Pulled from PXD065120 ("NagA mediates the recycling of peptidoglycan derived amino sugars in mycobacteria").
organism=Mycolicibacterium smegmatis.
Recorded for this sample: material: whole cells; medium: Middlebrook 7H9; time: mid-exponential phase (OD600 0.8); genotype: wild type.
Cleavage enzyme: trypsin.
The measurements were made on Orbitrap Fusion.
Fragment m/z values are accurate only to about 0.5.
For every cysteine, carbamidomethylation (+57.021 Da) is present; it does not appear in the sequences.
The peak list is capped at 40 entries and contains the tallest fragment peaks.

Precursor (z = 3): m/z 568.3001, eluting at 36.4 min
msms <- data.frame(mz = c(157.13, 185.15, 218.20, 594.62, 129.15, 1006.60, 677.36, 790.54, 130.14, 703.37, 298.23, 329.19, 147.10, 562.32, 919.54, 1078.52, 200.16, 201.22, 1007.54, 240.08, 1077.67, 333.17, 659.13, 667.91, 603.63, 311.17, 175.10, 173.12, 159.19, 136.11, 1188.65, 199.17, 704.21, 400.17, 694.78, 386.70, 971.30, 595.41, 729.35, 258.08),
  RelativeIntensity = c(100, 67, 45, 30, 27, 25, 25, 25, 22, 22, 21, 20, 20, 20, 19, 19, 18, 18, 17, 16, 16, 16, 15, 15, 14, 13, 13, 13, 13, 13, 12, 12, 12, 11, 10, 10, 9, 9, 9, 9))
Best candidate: ALIAEQASEIDTKDAK 0.99
Modified residues: none; Calculated mass: 1701.8785 Da; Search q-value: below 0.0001; Protein's organism: Mycolicibacterium smegmatis; Order taken from the database: A1-L2, T12-K13
Assignments:
129.15,y1-H2O
147.10,y1
157.13,a2
185.15,b2
200.16,y2-H2O
218.20,y2
298.23,b3
333.17,y3
562.32,y5
603.63,y11(2+)
667.91,y12(2+)
677.36,y6
703.37,y13(2+)
790.54,y7
919.54,y8
1006.60,y9
1007.54,y9 13C
1077.67,y10